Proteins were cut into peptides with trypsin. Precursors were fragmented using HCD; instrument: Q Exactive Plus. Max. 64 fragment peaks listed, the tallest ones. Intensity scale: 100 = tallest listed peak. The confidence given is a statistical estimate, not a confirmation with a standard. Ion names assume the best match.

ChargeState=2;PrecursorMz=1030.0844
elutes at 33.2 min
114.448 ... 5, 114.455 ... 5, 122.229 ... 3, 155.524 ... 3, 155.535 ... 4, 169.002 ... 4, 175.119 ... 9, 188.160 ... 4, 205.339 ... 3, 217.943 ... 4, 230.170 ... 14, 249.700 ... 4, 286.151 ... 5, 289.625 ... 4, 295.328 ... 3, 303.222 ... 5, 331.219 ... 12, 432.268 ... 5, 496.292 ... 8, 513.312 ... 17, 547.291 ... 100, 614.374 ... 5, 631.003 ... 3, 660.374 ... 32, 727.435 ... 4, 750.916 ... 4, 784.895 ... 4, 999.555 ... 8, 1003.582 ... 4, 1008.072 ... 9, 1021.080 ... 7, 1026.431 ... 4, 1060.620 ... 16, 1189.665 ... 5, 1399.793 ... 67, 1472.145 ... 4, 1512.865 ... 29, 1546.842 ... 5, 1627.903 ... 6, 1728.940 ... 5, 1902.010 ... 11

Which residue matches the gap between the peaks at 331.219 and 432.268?
Taking the difference yields 101.049, in agreement with threonine (T), residue mass 101.048.

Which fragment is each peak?
175.12 → y1
513.31 → y4
614.37 → y5
727.44 → y6
1003.58 → y8
1060.62 → y9
1189.67 → y10
1399.79 → y12
1512.87 → y13
1627.90 → y14
1728.94 → y15
331.22 → b1
432.27 → b2
547.29 → b3
660.37 → b4
999.56 → b7
1546.84 → b12
286.15 → y2-NH3
496.29 → y4-NH3
303.22 → a1
1021.08 → parent-H2O++
230.17 → whole tag

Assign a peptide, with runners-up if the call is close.
1. (+229.16)-TTDIPLEGYLLTPIQR | almost certain

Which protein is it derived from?
Phosphatidylinositol-3,4,5-trisphosphate dependent Rac exchange factor 1 (PREX1, A0A8V0ZX63), residues 165 to 180.

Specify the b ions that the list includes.
b1, b2, b3, b4, b7 and b12.

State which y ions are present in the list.
y1, y4, y5, y6, y8, y9, y10, y12, y13, y14 and y15.

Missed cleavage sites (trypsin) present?
Zero.